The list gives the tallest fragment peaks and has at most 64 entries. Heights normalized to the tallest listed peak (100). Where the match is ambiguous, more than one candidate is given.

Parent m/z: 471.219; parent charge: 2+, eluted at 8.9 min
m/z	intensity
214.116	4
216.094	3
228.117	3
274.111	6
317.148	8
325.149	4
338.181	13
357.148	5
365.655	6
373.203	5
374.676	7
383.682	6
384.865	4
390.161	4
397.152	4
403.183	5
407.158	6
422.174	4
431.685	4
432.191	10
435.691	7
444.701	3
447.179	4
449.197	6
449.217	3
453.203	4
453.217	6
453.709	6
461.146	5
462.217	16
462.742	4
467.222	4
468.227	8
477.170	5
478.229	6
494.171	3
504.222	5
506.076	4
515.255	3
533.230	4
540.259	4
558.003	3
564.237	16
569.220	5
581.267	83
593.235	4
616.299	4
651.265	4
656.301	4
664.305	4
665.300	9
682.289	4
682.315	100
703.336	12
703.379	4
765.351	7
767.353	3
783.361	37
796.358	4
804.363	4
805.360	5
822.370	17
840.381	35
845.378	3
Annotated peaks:
  338.181 y(2) +YR
  467.222 y(3) +E
  581.267 y(4) +N
  682.315 y(5) +T
  783.361 y(6) +T
  840.381 y(7) +G
  449.217 y(3)-H2O
  564.237 y(4)-NH3
  664.305 y(5)-H2O
  765.351 y(6)-H2O
  822.370 y(7)-H2O
  462.217 p-H2O^2
  407.158 internal NEY
Candidate peptides:
1) TGTTNEYR, 99%
Modifications: none
Theoretical neutral mass: 940.4250 Da
Explained intensity: 57%
Cleavages seen: 6 of 7
Measured neutral mass: 940.423 Da

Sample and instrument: Sample species: Caulobacter vibrioides NA1000. The sample: strain: NA1000; medium: PYE. Digestion was done with trypsin. The mass spectrometer was timsTOF Pro.